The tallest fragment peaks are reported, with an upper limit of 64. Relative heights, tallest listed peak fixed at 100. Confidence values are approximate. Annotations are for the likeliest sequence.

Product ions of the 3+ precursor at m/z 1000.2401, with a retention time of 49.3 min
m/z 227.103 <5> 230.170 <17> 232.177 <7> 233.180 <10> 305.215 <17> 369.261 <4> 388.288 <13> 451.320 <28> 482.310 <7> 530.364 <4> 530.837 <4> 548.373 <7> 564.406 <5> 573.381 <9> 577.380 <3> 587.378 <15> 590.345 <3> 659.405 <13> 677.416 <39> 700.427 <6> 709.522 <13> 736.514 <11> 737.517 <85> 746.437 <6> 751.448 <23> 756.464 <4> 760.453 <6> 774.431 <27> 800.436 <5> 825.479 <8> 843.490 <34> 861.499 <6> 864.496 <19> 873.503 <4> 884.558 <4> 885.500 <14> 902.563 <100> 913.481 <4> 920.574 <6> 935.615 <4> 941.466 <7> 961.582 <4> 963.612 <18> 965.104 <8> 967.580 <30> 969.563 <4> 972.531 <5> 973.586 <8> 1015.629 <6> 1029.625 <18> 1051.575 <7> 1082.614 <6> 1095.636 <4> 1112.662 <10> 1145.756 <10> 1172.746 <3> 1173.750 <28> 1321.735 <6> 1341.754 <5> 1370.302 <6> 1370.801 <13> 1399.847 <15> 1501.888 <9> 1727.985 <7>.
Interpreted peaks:
| m/z | ion |
|---|---|
| 451.320 | y1 +K(tmtpro) |
| 677.416 | y3 +PE |
| 941.466 | y5 +PS(ph) |
| 800.436 | y8(2+) +PK(tmtpro)E |
| 913.481 | y10(2+) +PE |
| 737.517 | b1 +(tmtpro)-K(tmtpro) |
| 369.261 | b1(2+) |
| 963.612 | b3 +PE |
| 482.310 | b3(2+) |
| 530.837 | b4(2+) +P |
| 1173.750 | b5 +I |
| 587.378 | b5(2+) |
| 1399.847 | b7 +PE |
| 700.427 | b7(2+) |
| 965.104 | b9(2+) +PK(tmtpro) |
| 1029.625 | b10(2+) +E |
| 659.405 | y3-18 |
| 746.437 | y4-98 |
| 843.490 | y5-98 |
| 972.531 | y6-98 |
| 1501.888 | y8-98 |
| 751.448 | y8-98(2+) |
| 1727.985 | y10-98 |
| 864.496 | y10-98(2+) |
| 969.563 | y12-98(2+) |
| 1082.614 | y14-98(2+) |
| 1112.662 | b12-98(2+) |
| 709.522 | a1 |
| 935.615 | a3 |
| 1145.756 | a5 |
| 967.580 | precursor-98(3+) |
| 227.103 | int. PE |
| 530.364 | int. PK(tmtpro) |
| 885.500 | int. PEPK(tmtpro)E |
| 305.215 | whole tag |
Match: (tmtpro)-K(tmtpro)PEPIPEPK(tmtpro)EPS(ph)PEK(tmtpro) [99%]
PTMs: a TMTpro tag on the N-terminus, a TMTpro tag on K1, a TMTpro tag on K9, phosphorylation on S12 and a TMTpro tag on K15
Calculated monoisotopic mass: 2997.6934 Da
Bonds covered: 9 of 14
Protein's organism: Homo sapiens
Observed mass: 2997.698 Da
Specificity: one end was not made by the enzyme
Residues the ladder does not order: P2-E3, P6-E7, P8-K9, P11-S12, P13-E14

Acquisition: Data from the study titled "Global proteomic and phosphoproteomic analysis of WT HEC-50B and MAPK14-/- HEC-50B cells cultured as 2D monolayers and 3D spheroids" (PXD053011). The sample material stems from Homo sapiens. The sample: strain: HEC-50B; material: cells; time: 12 days culture; extract: phosphopeptides (Fe-NTA enrichment); mixed conditions: wild type and MAPK14 knockout, 2D monolayer and 3D spheroid; fraction: 3. Peptides were generated by digestion with trypsin. Acquisition: HCD on Orbitrap Exploris 480.